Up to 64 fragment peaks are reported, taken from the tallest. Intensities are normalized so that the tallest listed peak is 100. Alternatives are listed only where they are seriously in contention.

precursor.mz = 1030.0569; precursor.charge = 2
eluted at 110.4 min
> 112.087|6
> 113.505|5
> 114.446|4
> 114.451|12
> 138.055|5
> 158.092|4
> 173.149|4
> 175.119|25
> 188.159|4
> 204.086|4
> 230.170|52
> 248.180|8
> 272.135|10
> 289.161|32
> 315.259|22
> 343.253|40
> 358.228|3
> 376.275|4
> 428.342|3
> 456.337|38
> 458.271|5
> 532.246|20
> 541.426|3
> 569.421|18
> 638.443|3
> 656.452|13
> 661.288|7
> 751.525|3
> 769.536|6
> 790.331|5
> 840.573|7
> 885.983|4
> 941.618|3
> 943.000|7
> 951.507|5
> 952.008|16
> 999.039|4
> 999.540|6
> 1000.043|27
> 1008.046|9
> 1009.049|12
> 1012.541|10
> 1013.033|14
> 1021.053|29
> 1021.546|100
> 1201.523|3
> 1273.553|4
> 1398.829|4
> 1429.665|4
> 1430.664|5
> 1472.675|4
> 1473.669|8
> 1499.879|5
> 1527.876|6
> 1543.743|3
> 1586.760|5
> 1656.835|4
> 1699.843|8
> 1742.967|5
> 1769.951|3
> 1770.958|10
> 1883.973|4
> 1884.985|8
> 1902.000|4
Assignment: (tmt)-ILISLATGN(deam)REEGGENR (likely)
Measured neutral mass: 2058.099 Da
Annotation:
112.087  Imm-R-NH3
158.092  y1-NH3
175.119  y1
230.170  whole tag
272.135  y2-NH3
289.161  y2
315.259  a1
343.253  b1
428.342  a2
456.337  b2
532.246  y5
541.426  a3
569.421  b3
638.443  b4-H2O
656.452  b4
661.288  y6
751.525  b5-H2O
769.536  b5
790.331  y7
840.573  b6
941.618  b7
943.000  b16++
1021.053  prec-H2O++
1021.546  prec-NH3++
1201.523  y11-H2O
1472.675  y14-H2O
1884.985  b16

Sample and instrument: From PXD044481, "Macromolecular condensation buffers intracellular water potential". Organism: Mus musculus. The sample: material: primary lung fibroblasts; tmt channels: control, hypoosmotic, hyperosmotic, low temperature, high temperature (duplicates) mixed in one run. Proteins were proteolysed with trypsin. Setup: Q Exactive, HCD.